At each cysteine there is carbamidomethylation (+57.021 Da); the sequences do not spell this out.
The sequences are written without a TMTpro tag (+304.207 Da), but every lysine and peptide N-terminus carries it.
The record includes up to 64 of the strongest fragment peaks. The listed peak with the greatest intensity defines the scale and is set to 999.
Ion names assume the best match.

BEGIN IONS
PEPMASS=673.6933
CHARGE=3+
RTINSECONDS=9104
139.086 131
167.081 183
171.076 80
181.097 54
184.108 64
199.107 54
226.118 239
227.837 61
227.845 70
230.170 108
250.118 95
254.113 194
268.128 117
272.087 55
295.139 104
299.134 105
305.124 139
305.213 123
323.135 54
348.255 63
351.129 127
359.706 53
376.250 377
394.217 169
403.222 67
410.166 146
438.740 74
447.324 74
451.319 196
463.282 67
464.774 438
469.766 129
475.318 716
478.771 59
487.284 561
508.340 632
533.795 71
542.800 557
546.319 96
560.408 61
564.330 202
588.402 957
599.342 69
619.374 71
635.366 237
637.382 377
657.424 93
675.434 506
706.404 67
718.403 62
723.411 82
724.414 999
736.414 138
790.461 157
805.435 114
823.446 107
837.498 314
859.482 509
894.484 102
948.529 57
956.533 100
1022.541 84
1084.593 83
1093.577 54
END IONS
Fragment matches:
451.319,y1 +K
508.340,y2 +G
637.382,y3 +E
724.414,y4 +S
837.498,y5 +L
376.250,b1 +A
475.318,b2 +V
588.402,b3 +L
675.434,b4 +S
790.461,b5 +D
619.374,y3-H2O
706.404,y4-H2O
948.529,y6-NH3
657.424,b4-H2O
859.482,b6-H3PO4
956.533,b7-H3PO4
1084.593,b8-H3PO4
348.255,a1
447.324,a2
560.408,a3
226.118,internal-PQ
305.213,intact tag
Assignment: AVLSDS[Phospho]PQLSEGK (confidence 0.99)
Molecular formula: C72[13C]14H146N17[15N]4O31P; Monoisotopic mass: 2018.0582 Da; Share of listed intensity explained: 55%; Protein match: HAUS augmin-like complex subunit 6 (HAUS6, Q7Z4H7); Species: Homo sapiens

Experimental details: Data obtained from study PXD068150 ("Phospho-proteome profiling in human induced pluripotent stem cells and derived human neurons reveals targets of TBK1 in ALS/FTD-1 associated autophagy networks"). The analysed material came from Homo sapiens. Sample details: method: TMTpro 18-plex, Orbitrap HCD MS2. enzyme=trypsin. The spectra were recorded with HCD fragmentation.